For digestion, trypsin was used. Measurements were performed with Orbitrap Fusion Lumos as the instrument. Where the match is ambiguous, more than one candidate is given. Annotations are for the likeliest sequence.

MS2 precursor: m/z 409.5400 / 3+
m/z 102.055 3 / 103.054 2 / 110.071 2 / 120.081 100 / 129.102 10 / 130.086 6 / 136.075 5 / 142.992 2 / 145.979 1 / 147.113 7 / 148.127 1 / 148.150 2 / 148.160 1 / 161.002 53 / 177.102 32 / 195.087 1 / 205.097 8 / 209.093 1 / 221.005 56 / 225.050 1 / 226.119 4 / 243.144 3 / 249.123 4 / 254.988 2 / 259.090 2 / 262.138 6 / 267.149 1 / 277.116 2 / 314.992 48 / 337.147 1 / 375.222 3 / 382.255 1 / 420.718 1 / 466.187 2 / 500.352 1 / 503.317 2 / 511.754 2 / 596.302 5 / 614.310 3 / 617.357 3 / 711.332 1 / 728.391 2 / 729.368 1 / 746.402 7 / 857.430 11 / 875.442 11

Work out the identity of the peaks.
147.11 = y1 +K | 262.14 = y2 +D | 375.22 = y3 +I | 503.32 = y4 +K | 617.36 = y5 +N | 746.40 = y6 +E | 875.44 = y7 +E | 511.75 = y8^2 +F | 205.10 = b2 +FG | 129.10 = y1-H2O | 130.09 = y1-NH3 | 728.39 = y6-H2O | 729.37 = y6-NH3 | 857.43 = y7-H2O | 177.10 = a2 | 243.14 = internal NK | 249.12 = internal FE-CO | 259.09 = internal EE | 277.12 = internal FE | 102.06 = imm E | 120.08 = imm F

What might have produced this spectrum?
{"FGFEENKIDK": "99%"}

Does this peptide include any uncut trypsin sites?
Yes, 1: after K7.